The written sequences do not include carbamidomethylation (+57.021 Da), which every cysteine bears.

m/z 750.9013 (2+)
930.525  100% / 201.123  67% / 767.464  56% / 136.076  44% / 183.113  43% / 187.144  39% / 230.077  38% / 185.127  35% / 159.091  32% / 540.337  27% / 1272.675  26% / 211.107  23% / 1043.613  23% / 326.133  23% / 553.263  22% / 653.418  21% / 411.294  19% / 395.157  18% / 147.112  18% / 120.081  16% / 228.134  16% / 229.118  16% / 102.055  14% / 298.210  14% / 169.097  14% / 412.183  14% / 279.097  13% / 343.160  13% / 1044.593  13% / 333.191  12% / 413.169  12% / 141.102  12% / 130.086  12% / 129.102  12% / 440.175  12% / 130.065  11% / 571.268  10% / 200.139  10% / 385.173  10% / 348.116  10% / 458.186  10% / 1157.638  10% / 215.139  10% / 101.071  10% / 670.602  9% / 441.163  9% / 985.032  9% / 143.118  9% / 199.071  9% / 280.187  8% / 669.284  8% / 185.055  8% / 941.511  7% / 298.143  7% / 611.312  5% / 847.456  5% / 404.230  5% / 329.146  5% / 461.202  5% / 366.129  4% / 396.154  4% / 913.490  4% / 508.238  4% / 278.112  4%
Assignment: EVDNLYNIEILR(+10)
Confidence: high
Modified residues: a heavy SILAC label on R12
Calculated monoisotopic mass: 1499.7859 Da
Intensity explained: 61%
Bond coverage: 10 of 11
Protein match: Borealin (CDCA8, Q53HL2)
Protein positions: 49-60
Protein's organism: Homo sapiens
What each peak is: 102.055 -> a1 | 136.076 -> imm(Y) | 185.127 -> y1 | 200.139 -> internal-NL-CO | 201.123 -> a2 | 211.107 -> b2-H2O | 228.134 -> internal-NL | 229.118 -> b2 | 230.077 -> internal-DN | 278.112 -> internal-YN | 298.210 -> y2 | 326.133 -> b3-H2O | 329.146 -> internal-VDN | 343.160 -> internal-DNL | 411.294 -> y3 | 440.175 -> b4-H2O | 441.163 -> b4-NH3 | 458.186 -> b4 | 540.337 -> y4 | 553.263 -> b5-H2O | 571.268 -> b5 | 653.418 -> y5 | 767.464 -> y6 | 913.490 -> y7-NH3 | 930.525 -> y7 | 1043.613 -> y8 | 1157.638 -> y9 | 1272.675 -> y10

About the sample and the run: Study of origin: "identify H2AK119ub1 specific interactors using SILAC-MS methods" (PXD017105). In terms of species, the sample is from Homo sapiens. Sample conditions: strain: HEK293T; material: nuclear extract pull-down; extract: mononucleosome pull-down, in-gel digest; bait: H2AK119ub1 mononucleosome and unmodified H2A mononucleosome mixed. Peptides were generated by digestion with trypsin. MS instrument: Q Exactive | fragmentation: HCD.